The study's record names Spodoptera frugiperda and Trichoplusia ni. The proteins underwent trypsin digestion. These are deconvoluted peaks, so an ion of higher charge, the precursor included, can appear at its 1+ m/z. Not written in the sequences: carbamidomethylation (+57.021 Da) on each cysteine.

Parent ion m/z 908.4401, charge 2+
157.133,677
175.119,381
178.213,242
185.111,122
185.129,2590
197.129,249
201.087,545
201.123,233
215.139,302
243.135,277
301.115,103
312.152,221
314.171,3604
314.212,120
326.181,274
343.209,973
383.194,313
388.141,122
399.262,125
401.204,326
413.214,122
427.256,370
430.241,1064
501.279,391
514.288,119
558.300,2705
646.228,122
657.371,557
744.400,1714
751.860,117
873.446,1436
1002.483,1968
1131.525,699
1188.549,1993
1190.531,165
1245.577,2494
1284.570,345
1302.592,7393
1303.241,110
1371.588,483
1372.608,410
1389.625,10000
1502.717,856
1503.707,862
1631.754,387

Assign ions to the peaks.
175.119 = y1, 343.209 = y3, 430.241 = y4, 501.279 = y5, 558.300 = y6, 657.371 = y7, 744.400 = y8, 873.446 = y9, 1002.483 = y10, 1131.525 = y11, 1188.549 = y12, 1245.577 = y13, 1302.592 = y14, 1389.625 = y15, 1502.717 = y16, 751.860 = y16++, 1631.754 = y17, 185.129 = b2, 314.171 = b3, 427.256 = b4, 514.288 = b5, 326.181 = y3-NH3, 413.214 = y4-NH3, 1372.608 = y15-NH3, 157.133 = a2, 399.262 = a4, 201.087 = int AE, 201.123 = int LS, 215.139 = int EL-CO, 243.135 = int EL, 301.115 = int GGGE, 401.204 = int AELS, 1503.707 = y16 isotope

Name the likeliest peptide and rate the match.
- LAELSGGGEEESVGASPAR	99%

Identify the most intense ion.
At m/z 1389.625: y15, corresponding to the last 15 residues (SGGGEEESVGASPAR), charge 1+.